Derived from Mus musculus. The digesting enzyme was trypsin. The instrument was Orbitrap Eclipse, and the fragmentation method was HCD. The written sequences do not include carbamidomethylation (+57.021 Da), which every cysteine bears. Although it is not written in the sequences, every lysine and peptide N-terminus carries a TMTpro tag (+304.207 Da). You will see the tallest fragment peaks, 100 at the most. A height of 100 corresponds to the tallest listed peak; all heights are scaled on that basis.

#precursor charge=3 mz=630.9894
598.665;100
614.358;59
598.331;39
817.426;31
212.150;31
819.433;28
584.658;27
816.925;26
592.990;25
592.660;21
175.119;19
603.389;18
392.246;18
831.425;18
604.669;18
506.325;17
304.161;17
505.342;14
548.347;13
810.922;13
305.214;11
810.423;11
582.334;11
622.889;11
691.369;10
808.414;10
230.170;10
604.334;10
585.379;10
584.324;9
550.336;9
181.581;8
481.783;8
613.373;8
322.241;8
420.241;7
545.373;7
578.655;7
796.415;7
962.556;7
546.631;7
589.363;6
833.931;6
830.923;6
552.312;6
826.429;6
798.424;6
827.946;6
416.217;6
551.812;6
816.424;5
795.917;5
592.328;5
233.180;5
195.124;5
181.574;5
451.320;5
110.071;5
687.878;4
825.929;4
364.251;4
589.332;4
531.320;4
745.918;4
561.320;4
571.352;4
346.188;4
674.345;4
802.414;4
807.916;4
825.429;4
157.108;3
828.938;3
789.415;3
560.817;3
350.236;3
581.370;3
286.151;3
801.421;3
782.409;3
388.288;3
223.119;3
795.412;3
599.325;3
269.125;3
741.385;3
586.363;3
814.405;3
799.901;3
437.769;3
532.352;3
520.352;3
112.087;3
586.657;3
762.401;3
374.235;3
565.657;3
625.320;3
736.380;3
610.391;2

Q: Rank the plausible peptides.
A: DRDAS[Phospho]PKEER [almost certain, 99%]

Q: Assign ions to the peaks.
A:
112.087,imm R-NH3
157.108,y1-H2O
175.119,y1
286.151,y2-H2O
304.161,y2
305.214,tag ion
346.188,b3 2+
392.246,a1
416.217,b5-H3PO4 2+
420.241,b1
481.783,y5 2+
548.347,a2
551.812,y7-H3PO4 2+
552.312,y7-H3PO4 2+ iso1
598.331,parent-H3PO4 3+
625.320,parent-NH3 3+
674.345,b3-NH3
691.369,b3
762.401,b4
831.425,b5-H3PO4
962.556,y5